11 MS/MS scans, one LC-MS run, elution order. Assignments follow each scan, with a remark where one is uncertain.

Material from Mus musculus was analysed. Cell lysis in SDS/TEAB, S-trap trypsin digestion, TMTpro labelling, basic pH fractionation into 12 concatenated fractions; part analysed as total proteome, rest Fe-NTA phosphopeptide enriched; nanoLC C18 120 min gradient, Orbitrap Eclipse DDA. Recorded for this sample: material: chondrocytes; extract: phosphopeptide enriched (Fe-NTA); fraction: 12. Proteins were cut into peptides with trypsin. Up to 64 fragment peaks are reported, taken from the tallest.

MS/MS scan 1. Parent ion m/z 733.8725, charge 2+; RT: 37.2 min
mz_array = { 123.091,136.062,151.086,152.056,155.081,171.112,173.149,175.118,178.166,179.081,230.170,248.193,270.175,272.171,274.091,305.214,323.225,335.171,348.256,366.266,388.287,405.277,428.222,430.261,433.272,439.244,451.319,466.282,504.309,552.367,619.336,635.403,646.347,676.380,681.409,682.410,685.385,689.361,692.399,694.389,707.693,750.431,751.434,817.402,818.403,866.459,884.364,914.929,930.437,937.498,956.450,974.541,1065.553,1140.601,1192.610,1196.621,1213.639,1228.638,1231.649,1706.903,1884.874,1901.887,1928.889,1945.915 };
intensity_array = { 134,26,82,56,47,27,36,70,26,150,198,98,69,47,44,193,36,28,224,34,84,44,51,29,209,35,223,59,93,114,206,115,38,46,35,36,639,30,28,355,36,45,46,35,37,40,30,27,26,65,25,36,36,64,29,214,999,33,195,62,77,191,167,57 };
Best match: [+304.2071]-QADS[+79.9663]ETK[+304.2071]
Assignment confidence: 0.99
Theoretical neutral mass: 1465.7311 Da; Cleavages seen: 6 of 6; Observed mass: 1465.730 Da; Residues whose order the peaks leave open: none
Identified fragments:
ion	m/z
tag ion	305.21
a1	405.28
b1	433.27
y1	451.32
b2	504.31
y2	552.37
b3	619.34
y3	681.41
y4-H3PO4	750.43
b5-H3PO4	817.40

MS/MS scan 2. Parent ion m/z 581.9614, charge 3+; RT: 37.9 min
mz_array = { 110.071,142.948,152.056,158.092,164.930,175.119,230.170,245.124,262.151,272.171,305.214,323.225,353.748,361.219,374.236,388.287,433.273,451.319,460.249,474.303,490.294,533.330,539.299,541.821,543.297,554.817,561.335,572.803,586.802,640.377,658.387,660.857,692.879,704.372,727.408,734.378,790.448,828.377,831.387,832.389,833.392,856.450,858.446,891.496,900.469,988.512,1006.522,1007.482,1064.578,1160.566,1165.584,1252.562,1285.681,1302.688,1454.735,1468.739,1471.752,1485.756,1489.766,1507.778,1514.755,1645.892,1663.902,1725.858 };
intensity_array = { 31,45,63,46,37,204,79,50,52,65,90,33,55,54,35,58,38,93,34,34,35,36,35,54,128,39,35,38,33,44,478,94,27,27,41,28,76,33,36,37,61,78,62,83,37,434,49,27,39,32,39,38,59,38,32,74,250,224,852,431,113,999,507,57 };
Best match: [+304.2071]-QGSGRES[+79.9663]PSLVSR
Assignment confidence: 0.99
Theoretical neutral mass: 1742.8637 Da; Cleavages seen: 10 of 12; Observed mass: 1742.862 Da; Residues whose order the peaks leave open: S3-R5
Identified fragments:
ion	m/z
y1-NH3	158.09
y1	175.12
y2-NH3	245.12
y2	262.15
tag ion	305.21
y3	361.22
b1	433.27
b6^2+	460.25
y4	474.30
b2	490.29
y5	561.34
b9-H3PO4^2+	586.80
y6-H2O	640.38
y6	658.39
b11-H3PO4^2+	692.88
y7-H3PO4	727.41
b5	790.45
y8-H3PO4	856.45
b7-H3PO4	988.51
b9-H2O	1252.56
b10-H3PO4	1285.68

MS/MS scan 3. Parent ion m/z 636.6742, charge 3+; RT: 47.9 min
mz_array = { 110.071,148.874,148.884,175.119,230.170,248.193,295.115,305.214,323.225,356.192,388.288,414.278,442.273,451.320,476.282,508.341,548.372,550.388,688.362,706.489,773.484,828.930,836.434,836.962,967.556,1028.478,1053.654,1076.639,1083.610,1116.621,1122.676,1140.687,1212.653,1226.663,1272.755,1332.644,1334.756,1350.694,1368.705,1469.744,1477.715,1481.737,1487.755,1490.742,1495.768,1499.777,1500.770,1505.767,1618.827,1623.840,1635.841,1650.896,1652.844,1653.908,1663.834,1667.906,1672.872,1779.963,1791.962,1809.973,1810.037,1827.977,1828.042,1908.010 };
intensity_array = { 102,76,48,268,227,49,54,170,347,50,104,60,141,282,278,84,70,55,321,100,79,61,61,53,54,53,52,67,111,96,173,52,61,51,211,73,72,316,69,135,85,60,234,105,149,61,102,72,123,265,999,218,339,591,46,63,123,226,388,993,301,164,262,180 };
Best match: [+304.2071]-TQSK[+304.2071]S[+79.9663]PDSTLR
Assignment confidence: 0.85
Theoretical neutral mass: 1907.0011 Da; Cleavages seen: 4 of 10; Observed mass: 1907.001 Da; Residues whose order the peaks leave open: T1-K4, P6-D7, S8-L10
Identified fragments:
ion	m/z
y1	175.12
tag ion	305.21
y4	476.28
y6	688.36
b4	1053.65
b5-H3PO4	1122.68
b7-H3PO4	1334.76
parent	1908.01

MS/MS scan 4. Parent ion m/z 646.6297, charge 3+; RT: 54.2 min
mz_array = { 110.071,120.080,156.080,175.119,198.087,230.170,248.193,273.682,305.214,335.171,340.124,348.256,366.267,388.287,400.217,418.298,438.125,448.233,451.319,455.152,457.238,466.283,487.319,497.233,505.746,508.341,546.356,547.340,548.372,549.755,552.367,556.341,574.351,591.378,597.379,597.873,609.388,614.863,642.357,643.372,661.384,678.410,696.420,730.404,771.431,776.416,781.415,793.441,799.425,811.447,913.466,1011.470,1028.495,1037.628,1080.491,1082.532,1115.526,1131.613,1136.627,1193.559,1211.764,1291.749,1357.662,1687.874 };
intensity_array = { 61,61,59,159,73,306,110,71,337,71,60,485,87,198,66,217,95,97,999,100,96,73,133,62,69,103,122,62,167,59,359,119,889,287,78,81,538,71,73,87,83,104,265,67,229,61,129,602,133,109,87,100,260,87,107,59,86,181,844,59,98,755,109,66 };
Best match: [+304.2071]-LS[+79.9663]SSS[+79.9663]SNDSGTK[+304.2071]
Assignment confidence: 0.35
Next best: [+304.2071]-LS[+79.9663]SSSS[+79.9663]NDSGTK[+304.2071] (prob. 0.25); [+304.2071]-LSS[+79.9663]SS[+79.9663]SNDSGTK[+304.2071] (prob. 0.10); [+304.2071]-LSS[+79.9663]SSS[+79.9663]NDSGTK[+304.2071] (prob. 0.10)
Observed mass: 1936.867 Da
Identified fragments (top candidate):
ion	m/z
tag ion	305.21
b1	418.30
y1	451.32
b2-H3PO4	487.32
y2	552.37
b3-H3PO4	574.35
y3-H2O	591.38
y3	609.39
b4-H3PO4	661.38
y4-H2O	678.41
y4	696.42
y5-H2O	793.44
y5	811.45

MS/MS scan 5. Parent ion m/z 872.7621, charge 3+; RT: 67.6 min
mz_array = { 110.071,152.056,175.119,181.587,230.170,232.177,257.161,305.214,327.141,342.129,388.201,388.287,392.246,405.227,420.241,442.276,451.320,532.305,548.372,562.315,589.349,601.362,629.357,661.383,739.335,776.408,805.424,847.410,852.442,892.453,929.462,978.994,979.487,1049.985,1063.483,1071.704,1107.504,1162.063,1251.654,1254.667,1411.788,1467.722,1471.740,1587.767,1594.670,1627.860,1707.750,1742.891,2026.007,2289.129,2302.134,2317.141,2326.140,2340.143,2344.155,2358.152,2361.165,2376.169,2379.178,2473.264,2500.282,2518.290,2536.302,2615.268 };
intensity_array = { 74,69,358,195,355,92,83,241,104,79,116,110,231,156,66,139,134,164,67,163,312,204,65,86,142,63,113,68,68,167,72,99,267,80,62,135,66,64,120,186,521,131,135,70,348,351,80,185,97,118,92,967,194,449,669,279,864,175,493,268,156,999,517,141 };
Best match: [+304.2071]-STS[+79.9663]VDDTDK[+304.2071]SSSEAIMVR
Assignment confidence: 0.65
Next best: [+304.2071]-ST[+79.9663]SVDDTDK[+304.2071]SSSEAIMVR (prob. 0.30)
Observed mass: 2615.264 Da
Identified fragments (top candidate):
ion	m/z
y1	175.12
y2-NH3	257.16
tag ion	305.21
y3-NH3	388.20
b1	392.25
y3	405.23
b3-H3PO4	562.32
y5	589.35
b4-H3PO4	661.38
b5-H3PO4	776.41
y7	805.42
y8	892.45
y14^2+	929.46
y15^2+	978.99
y9	979.49
b14^2+	1049.99
b8-H3PO4	1107.50
y10	1411.79
y12	1627.86
y13	1742.89
y16-H3PO4	2026.01

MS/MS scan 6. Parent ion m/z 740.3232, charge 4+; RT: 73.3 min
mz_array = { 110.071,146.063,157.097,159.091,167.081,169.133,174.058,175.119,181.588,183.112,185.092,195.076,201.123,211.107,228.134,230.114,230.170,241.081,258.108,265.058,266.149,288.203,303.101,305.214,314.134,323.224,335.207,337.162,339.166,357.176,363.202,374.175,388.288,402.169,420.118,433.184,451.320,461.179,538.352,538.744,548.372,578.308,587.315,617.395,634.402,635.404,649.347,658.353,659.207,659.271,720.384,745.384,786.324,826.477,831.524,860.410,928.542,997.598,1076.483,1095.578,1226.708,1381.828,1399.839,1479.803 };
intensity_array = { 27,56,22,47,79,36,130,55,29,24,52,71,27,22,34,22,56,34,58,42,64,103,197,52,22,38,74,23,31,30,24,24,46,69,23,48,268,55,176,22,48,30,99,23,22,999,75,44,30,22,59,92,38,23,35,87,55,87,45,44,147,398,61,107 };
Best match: [+42.0106]-MEVQESGC[+57.0215]DPSESGAQEPS[+79.9663]PVPSK[+304.2071]
Assignment confidence: 0.90
Theoretical neutral mass: 2957.2632 Da; Cleavages seen: 9 of 23; Observed mass: 2957.264 Da; Residues whose order the peaks leave open: Q4-E5, S6-E17, P18-S19, P20-V21
Identified fragments:
ion	m/z
a1	146.06
PS-CO internal	157.10
PS-H2O internal	167.08
b1	174.06
PS internal	185.09
VQ internal	228.13
QE-CO internal	230.11
QE internal	258.11
PS[+79.9663] internal	265.06
b2	303.10
tag ion	305.21
PSE internal	314.13
EVQ-H2O internal	339.17
EVQ internal	357.18
a3	374.18
b3	402.17
SGC[+57.0215]D internal	420.12
y1	451.32
PS[+79.9663]PV internal	461.18
y2	538.35
y3-H2O	617.40
y3	635.40
b5	659.27
y5	831.52
y7-H3PO4	997.60
y7	1095.58

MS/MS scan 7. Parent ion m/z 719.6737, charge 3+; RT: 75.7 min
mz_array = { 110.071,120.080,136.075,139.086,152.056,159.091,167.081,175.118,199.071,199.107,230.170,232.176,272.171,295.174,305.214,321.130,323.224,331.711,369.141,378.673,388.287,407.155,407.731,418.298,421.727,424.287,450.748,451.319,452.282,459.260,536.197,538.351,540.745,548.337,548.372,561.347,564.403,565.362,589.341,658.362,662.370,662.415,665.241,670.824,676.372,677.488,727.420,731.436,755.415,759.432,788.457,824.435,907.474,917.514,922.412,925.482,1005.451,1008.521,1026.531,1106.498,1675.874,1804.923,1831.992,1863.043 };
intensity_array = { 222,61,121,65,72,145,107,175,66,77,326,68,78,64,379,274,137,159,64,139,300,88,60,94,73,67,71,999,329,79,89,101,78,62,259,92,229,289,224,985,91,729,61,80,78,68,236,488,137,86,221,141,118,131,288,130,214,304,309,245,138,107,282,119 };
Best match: [+304.2071]-FHS[+79.9663]PSTTWS[+79.9663]PNK[+304.2071]
Assignment confidence: 0.85
Next best: [+304.2071]-FHSPS[+79.9663]TTWS[+79.9663]PNK[+304.2071] (prob. 0.10)
Theoretical neutral mass: 2155.9990 Da; Cleavages seen: 6 of 11; Observed mass: 2155.999 Da; Residues whose order the peaks leave open: P4-S9
Identified fragments (top candidate):
ion	m/z
imm(H)	110.07
imm(F)	120.08
imm(W)	159.09
b2^2+	295.17
tag ion	305.21
y3^2+	331.71
b3^2+	378.67
b5-H3PO4^2+	421.73
a1	424.29
y1	451.32
b1	452.28
y5-H3PO4^2+	459.26
y2-NH3	548.34
a2	561.35
y2	565.36
b2	589.34
b3-H3PO4	658.36
y3	662.42
y4-H3PO4	731.44
b4-H3PO4	755.42
y5-H3PO4	917.51
b5-H2O	922.41

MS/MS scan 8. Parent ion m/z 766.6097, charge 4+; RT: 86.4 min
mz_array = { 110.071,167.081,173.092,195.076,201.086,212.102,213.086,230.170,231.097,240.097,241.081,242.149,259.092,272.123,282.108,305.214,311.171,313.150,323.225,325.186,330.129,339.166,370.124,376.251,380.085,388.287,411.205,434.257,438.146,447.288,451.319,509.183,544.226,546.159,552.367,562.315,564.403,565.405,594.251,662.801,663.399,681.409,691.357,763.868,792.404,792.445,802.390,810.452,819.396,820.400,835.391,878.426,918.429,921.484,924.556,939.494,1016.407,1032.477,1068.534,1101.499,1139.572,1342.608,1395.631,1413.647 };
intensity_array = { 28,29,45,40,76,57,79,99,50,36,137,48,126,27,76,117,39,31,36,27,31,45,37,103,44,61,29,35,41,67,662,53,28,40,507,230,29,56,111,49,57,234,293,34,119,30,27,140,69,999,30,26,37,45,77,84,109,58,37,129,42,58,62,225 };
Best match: [+304.2071]-AADEEPDS[+79.9663]PSGALQTAAEEEETK[+304.2071]
Assignment confidence: 0.90
Next best: [+304.2071]-AADEEPDSPS[+79.9663]GALQTAAEEEETK[+304.2071] (prob. 0.05)
Theoretical neutral mass: 3062.4102 Da; Cleavages seen: 13 of 22; Observed mass: 3062.410 Da; Residues whose order the peaks leave open: P6-D7, S8-A16
Identified fragments (top candidate):
ion	m/z
TA internal	173.09
AE internal	201.09
PD internal	213.09
ET internal	231.10
EE-H2O internal	241.08
LQ internal	242.15
EE internal	259.09
AAE internal	272.12
tag ion	305.21
PSGA internal	313.15
AEE internal	330.13
b1	376.25
PDS[+79.9663] internal	380.09
b2	447.29
y1	451.32
y2	552.37
b3	562.32
y3-H2O	663.40
y3	681.41
b4	691.36
a5	792.40
y4-H2O	792.45
b5-H2O	802.39
y4	810.45
b5	820.40
y5-H2O	921.48
y5	939.49
b7	1032.48
y6	1068.53
b8-H3PO4	1101.50
y7	1139.57
b11-H3PO4	1342.61
b12-H3PO4	1413.65

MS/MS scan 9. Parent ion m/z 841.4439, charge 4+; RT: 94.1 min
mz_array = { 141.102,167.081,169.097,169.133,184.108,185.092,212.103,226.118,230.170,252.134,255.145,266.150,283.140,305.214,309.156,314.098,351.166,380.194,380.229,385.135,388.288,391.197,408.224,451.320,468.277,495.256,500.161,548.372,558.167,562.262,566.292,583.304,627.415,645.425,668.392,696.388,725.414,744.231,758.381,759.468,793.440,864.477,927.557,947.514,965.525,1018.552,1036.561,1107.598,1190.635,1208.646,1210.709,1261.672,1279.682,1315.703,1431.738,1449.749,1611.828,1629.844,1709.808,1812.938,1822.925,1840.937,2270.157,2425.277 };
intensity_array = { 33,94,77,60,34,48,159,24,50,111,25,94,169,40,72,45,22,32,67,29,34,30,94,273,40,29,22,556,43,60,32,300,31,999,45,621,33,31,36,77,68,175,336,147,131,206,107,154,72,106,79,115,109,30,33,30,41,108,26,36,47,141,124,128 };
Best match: [+304.2071]-YDIPATAATATS[+79.9663]PTPNPVPSVPANPPK[+304.2071]
Assignment confidence: 0.65
Next best: [+304.2071]-YDIPATAATATSPT[+79.9663]PNPVPSVPANPPK[+304.2071] (prob. 0.30); [+304.2071]-YDIPATAATAT[+79.9663]SPTPNPVPSVPANPPK[+304.2071] (prob. 0.05)
Observed mass: 3361.746 Da
Identified fragments (top candidate):
ion	m/z
PA-CO internal	141.10
PS-H2O internal	167.08
PA internal	169.10
PN-CO internal	184.11
PS internal	185.09
PN internal	212.10
PAN internal	283.14
tag ion	305.21
PNP internal	309.16
PANP internal	380.19
PNPV internal	408.22
y1	451.32
b1	468.28
y2	548.37
PSVPAN internal	566.29
b2	583.30
y3-H2O	627.42
y3	645.43
a3	668.39
b3	696.39
y4	759.47
b4	793.44
b5	864.48
y6	927.56
b6-H2O	947.51
b6	965.53
b7-H2O	1018.55
b7	1036.56
b8	1107.60
b9-H2O	1190.64
b9	1208.65
y9	1210.71
b10-H2O	1261.67
b10	1279.68
b12-H3PO4	1449.75

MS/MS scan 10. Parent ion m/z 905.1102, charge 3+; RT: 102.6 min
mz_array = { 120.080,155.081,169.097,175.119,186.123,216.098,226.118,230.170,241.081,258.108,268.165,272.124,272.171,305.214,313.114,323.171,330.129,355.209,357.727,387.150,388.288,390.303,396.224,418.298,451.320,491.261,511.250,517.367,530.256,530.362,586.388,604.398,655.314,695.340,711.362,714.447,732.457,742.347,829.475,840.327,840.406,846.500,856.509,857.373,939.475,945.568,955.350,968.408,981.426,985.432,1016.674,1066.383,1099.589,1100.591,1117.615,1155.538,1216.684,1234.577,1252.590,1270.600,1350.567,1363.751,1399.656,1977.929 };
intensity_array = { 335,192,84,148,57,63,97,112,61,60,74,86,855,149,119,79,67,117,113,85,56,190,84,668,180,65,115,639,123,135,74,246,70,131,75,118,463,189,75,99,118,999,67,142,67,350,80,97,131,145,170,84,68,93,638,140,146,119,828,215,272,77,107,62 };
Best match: [+304.2071]-IVSQNVGDVFPGIQDSGQDT[+79.9663]PR
Assignment confidence: 0.99
Theoretical neutral mass: 2712.3081 Da; Cleavages seen: 13 of 21; Observed mass: 2712.309 Da; Residues whose order the peaks leave open: G7-D8, P11-Q14, S16-T20
Identified fragments:
ion	m/z
imm(F)	120.08
PG internal	155.08
y1	175.12
SQ internal	216.10
PGI internal	268.17
VGD internal	272.12
y2	272.17
tag ion	305.21
y3-H3PO4	355.21
a1	390.30
PGIQ internal	396.22
b1	418.30
PGIQD internal	511.25
b2	517.37
b3-H2O	586.39
b3	604.40
y6-H3PO4	655.31
b4-H2O	714.45
b4	732.46
y7-H3PO4	742.35
b5-NH3	829.48
y7	840.33
b5	846.50
y8-H3PO4	857.37
b6	945.57
y8	955.35
y9-H3PO4	985.43
y9-NH3	1066.38
b8-NH3	1100.59
b8	1117.62
y11-H3PO4	1155.54
b9	1216.68
y12-H3PO4	1252.59
y12	1350.57
b10	1363.75
y13-H3PO4	1399.66

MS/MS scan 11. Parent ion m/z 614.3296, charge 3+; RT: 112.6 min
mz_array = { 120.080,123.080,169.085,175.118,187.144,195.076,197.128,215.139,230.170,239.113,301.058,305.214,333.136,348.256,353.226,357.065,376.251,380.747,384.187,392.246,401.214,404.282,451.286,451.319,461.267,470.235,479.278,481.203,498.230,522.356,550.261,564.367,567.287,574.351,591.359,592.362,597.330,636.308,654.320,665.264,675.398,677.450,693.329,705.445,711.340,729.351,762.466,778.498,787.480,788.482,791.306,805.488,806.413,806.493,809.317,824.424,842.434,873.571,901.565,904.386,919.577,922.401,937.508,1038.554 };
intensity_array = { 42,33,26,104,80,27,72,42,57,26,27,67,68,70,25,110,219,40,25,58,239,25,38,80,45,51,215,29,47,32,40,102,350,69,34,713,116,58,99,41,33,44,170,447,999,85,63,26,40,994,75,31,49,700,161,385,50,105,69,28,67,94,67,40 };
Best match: [+304.2071]-SSLLTILGSPS[+79.9663]PER
Assignment confidence: 0.99
Theoretical neutral mass: 1839.9668 Da; Cleavages seen: 10 of 13; Observed mass: 1839.967 Da; Residues whose order the peaks leave open: G8-S9, P10-S11, P12-E13
Identified fragments:
ion	m/z
y1	175.12
LT-CO internal	187.14
LT-H2O internal	197.13
LT internal	215.14
tag ion	305.21
y5^2+	333.14
y3-NH3	384.19
b1	392.25
y3	401.21
a2	451.29
b2-H2O	461.27
y4-H3PO4	470.24
b2	479.28
a3	564.37
y5-H3PO4	567.29
b3-H2O	574.35
b3	592.36
y6-H3PO4	654.32
y5	665.26
a4	677.45
b4	705.45
y7-H3PO4	711.34
a5	778.50
b5-H2O	788.48
y7-H2O	791.31
b5	806.49
y7	809.32
y8-H3PO4	824.42
b6-H2O	901.57
y8-H2O	904.39
b6	919.58
y8	922.40
y9-H3PO4	937.51
y10-H3PO4	1038.55